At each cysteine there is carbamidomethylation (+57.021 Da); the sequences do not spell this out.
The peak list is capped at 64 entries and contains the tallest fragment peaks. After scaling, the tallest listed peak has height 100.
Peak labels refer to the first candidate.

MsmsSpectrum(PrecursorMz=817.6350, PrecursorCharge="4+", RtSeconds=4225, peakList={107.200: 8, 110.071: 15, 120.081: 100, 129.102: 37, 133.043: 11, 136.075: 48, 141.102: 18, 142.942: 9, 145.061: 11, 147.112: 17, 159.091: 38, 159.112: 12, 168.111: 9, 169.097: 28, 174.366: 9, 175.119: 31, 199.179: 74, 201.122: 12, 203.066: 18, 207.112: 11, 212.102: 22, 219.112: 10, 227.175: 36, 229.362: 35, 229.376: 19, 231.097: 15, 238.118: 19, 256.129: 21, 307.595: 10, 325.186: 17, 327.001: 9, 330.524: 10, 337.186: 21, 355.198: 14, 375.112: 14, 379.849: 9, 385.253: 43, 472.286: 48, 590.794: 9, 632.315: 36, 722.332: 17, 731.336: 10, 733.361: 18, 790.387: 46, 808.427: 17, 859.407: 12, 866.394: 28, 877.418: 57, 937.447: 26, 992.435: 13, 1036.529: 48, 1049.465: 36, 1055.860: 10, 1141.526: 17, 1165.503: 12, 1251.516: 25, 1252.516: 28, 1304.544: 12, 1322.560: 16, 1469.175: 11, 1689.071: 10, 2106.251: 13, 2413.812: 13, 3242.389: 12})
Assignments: 120.081 is Imm-F, 133.043 is Imm-C(cam), 136.075 is Imm-Y, 141.102 is int(PA-CO), 145.061 is int(SG), 169.097 is int(PA), 175.119 is y1+, 201.122 is int(VT), 203.066 is int(SD), 219.112 is int(FA), 238.118 is int(PAS-H2O), 256.129 is int(PAS), 355.198 is int(VPAS), 375.112 is int(SDGD), 385.253 is y3+, 472.286 is y4+, 632.315 is y5+, 733.361 is y6+, 790.387 is y7+, 808.427 is b7+, 859.407 is y8-H2O+, 877.418 is y8+, 937.447 is b8+, 992.435 is y9+, 1036.529 is b9+, 1049.465 is y10+, 1251.516 is y12+, 1252.516 is y12+ isotope, 1304.544 is y13-H2O+, 1322.560 is y13+
Best match: SKKYSDVEVPASVTGYSFASDGDSGTCSPLR, 0.90
Modified residues: only the fixed ones
Formula: C139H215N37O52S
Theoretical neutral mass: 3266.5038 Da
Share of listed intensity explained: 58%
Protein match: Alpha-adducin (ADD1, P35611)
Position in protein: 404-434
Species: Homo sapiens
Observed mass: 3266.511 Da

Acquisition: The sample was obtained from Homo sapiens. Proteins were cut into peptides with trypsin. How were the spectra acquired? On LTQ Orbitrap Velos, using HCD.